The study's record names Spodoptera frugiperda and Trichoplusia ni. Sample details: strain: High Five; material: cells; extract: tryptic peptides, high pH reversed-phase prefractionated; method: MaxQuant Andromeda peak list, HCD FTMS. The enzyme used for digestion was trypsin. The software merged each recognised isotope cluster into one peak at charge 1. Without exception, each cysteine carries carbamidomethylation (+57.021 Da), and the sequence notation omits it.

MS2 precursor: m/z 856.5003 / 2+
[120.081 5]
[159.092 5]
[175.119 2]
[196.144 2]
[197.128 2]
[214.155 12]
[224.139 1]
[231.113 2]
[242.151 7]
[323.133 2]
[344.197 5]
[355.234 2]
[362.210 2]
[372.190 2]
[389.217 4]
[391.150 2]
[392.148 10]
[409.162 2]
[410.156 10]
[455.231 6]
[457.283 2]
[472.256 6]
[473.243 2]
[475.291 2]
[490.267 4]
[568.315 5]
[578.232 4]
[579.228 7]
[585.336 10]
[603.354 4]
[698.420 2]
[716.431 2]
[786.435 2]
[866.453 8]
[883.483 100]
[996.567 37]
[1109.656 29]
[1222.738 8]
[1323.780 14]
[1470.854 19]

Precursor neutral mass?
(m/z − 1.00728) × 2 = 1710.986 Da.

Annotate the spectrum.
  120.08 immonium F
  175.12 y(1)
  197.13 internal PV
  214.16 a(2)
  224.14 b(2)-18
  242.15 b(2)
  344.20 internal IFT-18
  362.21 internal IFT
  372.19 b(3)-17
  389.22 b(3)
  472.26 b(4)-18
  473.24 b(4)-17
  475.29 internal IFTL
  490.27 b(4)
  585.34 b(5)-18
  603.35 b(5)
  698.42 b(6)-18
  716.43 b(6)
  786.44 y(7)
  866.45 y(8)-17
  883.48 y(8)
  996.57 y(9)
  1109.66 y(10)
  1222.74 y(11)
  1323.78 y(12)
  1470.85 y(13)

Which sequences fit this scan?
1. QIFTLIIPGPVNMIR, high, 99%